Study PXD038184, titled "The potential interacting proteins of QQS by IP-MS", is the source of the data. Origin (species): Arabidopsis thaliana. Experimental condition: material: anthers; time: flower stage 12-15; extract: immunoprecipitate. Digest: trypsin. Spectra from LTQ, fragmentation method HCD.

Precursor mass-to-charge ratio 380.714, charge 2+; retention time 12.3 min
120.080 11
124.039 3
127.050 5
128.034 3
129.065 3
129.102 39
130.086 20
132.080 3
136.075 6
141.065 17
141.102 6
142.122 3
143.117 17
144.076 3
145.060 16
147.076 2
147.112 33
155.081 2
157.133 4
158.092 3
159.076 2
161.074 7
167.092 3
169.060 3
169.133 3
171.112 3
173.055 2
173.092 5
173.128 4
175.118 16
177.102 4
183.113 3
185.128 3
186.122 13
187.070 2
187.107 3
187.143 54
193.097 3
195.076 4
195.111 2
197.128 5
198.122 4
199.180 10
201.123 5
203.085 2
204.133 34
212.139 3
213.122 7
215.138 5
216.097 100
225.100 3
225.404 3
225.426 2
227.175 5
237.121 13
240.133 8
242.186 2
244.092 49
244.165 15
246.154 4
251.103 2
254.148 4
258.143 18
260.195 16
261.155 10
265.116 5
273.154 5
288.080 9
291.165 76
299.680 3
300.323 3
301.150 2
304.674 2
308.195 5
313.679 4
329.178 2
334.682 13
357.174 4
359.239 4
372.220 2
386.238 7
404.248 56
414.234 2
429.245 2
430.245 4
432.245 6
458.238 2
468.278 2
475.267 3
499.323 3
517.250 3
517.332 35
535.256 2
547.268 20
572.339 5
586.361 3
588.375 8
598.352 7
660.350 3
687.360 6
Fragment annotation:
129.102	y1-H2O
130.086	y1-NH3
145.060	a1
147.112	y1
157.133	int(AI-CO)
173.055	b1
173.128	int(LS-CO)
183.113	int(LS-H2O)
185.128	int(AI)
186.122	y2-H2O
187.107	y2-NH3
199.180	int(IL-CO)
201.123	int(LS)
204.133	y2
216.097	a2
227.175	int(IL)
240.133	int(LSG-H2O)
244.092	b2
258.143	int(LSG)
273.154	y3-H2O
291.165	y3
329.178	a3
357.174	b3
386.238	y4-H2O
404.248	y4
499.323	y5-H2O
517.332	y5
Peptide call: (cam)-DAILSGK
Assignment confidence: leaning, 80%
Also possible: D(cam)AILSGK [doubtful, 10%]
Observed mass: 759.413 Da